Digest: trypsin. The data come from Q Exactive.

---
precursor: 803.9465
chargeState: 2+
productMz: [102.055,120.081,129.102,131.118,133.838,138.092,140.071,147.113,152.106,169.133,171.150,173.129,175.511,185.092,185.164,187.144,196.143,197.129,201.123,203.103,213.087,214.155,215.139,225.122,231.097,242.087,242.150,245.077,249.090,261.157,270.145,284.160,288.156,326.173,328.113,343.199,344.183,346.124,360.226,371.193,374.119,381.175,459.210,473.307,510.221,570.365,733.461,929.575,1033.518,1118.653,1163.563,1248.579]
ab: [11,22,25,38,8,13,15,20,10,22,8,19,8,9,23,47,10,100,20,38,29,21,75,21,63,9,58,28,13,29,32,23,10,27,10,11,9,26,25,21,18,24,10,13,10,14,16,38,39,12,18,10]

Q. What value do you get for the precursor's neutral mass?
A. It is 1605.878 Da, since (m/z − 1.00728) × 2 gives that value.

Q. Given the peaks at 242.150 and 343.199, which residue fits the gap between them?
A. Measured gap 101.049 versus residue mass 101.048: a match to threonine (T).

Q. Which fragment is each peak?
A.
- 147.113: y1
- 261.157: y2
- 360.226: y3
- 473.307: y4
- 733.461: y6
- 929.575: y8
- 242.150: b2
- 343.199: b3
- 129.102: y1-H2O
- 225.122: b2-NH3
- 326.173: b3-NH3
- 214.155: a2
- 570.365: PVFLI internal
- 120.081: imm. F

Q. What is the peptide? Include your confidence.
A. LQTM[Oxidation]STPVFLIVNK
Confidence: 0.99

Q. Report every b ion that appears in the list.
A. b2 and b3.

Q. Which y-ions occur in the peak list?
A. y1, y2, y3, y4, y6 and y8.

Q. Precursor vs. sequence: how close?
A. Error in ppm: -1.0 (calculated m/z 803.9473).